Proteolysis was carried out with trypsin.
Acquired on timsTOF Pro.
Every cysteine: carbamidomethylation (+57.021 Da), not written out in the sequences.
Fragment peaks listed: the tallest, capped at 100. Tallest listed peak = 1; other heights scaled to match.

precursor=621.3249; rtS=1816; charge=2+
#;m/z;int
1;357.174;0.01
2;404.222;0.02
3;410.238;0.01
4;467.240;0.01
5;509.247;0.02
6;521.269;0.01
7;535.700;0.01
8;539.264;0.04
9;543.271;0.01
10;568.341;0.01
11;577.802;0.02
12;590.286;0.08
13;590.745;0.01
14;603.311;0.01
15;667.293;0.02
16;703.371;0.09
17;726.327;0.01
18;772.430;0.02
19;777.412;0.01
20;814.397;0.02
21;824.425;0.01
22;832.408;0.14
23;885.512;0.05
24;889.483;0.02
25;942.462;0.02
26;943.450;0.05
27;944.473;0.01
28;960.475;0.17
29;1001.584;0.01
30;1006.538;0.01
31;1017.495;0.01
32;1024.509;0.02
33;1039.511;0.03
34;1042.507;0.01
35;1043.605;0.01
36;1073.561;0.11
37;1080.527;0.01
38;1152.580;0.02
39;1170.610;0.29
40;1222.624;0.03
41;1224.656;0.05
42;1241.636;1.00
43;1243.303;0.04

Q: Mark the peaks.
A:
404.222 y3 +WAK
590.286 y5 +GE
703.371 y6 +L
832.408 y7 +E
960.475 y8 +Q
1073.561 y9 +L
1170.610 y10 +P
410.238 b4
1024.509 b9
814.397 y7-H2O
942.462 y8-H2O
943.450 y8-NH3
521.269 b5-H2O

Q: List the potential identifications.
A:
* APLQELGEWAK | 99%

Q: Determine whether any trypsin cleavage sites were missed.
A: No missed cleavages.